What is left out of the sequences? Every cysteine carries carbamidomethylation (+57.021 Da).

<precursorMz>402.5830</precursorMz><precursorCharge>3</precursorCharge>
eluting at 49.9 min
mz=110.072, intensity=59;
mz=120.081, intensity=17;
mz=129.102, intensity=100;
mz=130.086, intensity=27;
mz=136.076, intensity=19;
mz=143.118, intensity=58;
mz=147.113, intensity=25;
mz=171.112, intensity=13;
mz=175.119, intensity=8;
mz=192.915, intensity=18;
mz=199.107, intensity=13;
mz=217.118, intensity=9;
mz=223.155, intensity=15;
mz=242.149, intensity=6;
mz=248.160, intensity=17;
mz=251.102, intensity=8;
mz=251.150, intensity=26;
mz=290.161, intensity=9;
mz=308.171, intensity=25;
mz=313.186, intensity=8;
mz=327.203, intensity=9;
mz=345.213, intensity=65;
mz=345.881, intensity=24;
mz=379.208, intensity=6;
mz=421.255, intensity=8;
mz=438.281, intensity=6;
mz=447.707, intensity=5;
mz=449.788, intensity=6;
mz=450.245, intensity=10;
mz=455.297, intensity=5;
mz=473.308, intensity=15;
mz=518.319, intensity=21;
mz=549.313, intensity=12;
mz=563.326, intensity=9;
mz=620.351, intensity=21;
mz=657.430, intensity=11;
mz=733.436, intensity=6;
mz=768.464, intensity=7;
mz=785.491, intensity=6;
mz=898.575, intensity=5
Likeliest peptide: GLHLQALKPTK
Match probability: 99%
Calculated monoisotopic mass: 1204.7292 Da
Taxon: Homo sapiens
Order not shown by the fragments: G1-L2
Fragment annotation:
immonium H 110.07
y1-H2O+ 129.10
y1-NH3+ 130.09
a2+ 143.12
y1+ 147.11
b2+ 171.11
internal-PT 199.11
internal-LH-CO 223.16
internal-LQ 242.15
y2+ 248.16
internal-LH 251.15
b3-H2O+ 290.16
b3+ 308.17
internal-LQA 313.19
y3-H2O+ 327.20
y3+ 345.21
y9+++ 345.88
internal-HLQ 379.21
b4+ 421.26
y8++ 449.79
internal-HLQA 450.25
y4-H2O+ 455.30
y4+ 473.31
y9++ 518.32
b5+ 549.31
b6+ 620.35
y6+ 657.43
b7+ 733.44
y7-NH3+ 768.46
y7+ 785.49
y8+ 898.58

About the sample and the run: Source species: Homo sapiens. For digestion, trypsin was used. Fragmentation technique: HCD.